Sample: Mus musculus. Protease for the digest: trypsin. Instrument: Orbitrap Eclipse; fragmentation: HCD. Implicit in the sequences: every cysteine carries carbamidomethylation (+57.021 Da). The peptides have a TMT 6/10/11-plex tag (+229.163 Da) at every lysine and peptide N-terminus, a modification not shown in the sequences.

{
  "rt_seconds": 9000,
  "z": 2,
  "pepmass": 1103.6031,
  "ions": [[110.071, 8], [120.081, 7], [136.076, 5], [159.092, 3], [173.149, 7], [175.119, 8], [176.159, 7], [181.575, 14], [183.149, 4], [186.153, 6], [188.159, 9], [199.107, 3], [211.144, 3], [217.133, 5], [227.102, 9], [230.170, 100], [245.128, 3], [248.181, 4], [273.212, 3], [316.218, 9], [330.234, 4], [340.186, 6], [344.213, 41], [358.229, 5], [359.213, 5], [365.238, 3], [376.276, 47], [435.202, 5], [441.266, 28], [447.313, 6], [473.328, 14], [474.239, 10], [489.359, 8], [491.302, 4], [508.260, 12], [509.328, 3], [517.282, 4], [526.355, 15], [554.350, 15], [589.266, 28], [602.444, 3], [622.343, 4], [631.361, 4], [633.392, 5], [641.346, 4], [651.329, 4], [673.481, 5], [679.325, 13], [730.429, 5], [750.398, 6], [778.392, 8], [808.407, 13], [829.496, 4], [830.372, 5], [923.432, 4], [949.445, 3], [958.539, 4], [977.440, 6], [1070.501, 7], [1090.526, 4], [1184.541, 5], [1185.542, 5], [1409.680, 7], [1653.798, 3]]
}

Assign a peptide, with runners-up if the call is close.
EDDPSGFLQISDALIK, probability 99%

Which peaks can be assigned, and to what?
{"tag ion": 230.170, "y1": 376.276, "b3": 589.266, "b2": 474.239, "y2": 489.359, "imm F": 120.081, "b7": 977.440, "b1": 359.213, "y4": 673.481, "b6": 830.372, "b8": 1090.526, "y3": 602.444, "a7": 949.445}
Likely interfering peptide: YDGNVYENLFEWAK [z=2] - y2 447.313, b2 508.260, y3 633.392, b4 679.325, b5 778.392, b7 1070.501, b8 1184.541